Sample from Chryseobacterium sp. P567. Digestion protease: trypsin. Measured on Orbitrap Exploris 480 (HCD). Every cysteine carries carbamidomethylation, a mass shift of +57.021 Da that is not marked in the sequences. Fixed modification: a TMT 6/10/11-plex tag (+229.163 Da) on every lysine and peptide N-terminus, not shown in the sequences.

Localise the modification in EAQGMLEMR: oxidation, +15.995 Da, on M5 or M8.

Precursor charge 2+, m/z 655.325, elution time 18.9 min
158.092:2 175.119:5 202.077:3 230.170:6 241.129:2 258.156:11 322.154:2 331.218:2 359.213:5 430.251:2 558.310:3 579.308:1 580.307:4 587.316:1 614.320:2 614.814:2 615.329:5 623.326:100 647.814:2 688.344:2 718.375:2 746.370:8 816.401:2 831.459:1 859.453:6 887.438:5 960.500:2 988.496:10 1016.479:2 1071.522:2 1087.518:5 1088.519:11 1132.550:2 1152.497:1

Looking at b5 at 746.370, b6 at 859.453 and b7 at 988.496, the match is with M8, not with M5. The site turns out to be M8: EAQGMLEM(+15.99)R.

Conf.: firm, 99%
Annotated peaks: 158.092 y1-NH3, 175.119 y1, 230.170 whole tag, 258.156 y2-CH4SO, 322.154 y2, 331.218 a1, 359.213 b1, 430.251 b2, 558.310 b3, 615.329 b4, 623.326 precursor-CH4SO++, 688.344 y6-CH4SO, 718.375 a5, 746.370 b5, 816.401 y7-CH4SO, 831.459 a6, 859.453 b6, 887.438 y8-CH4SO, 960.500 a7, 988.496 b7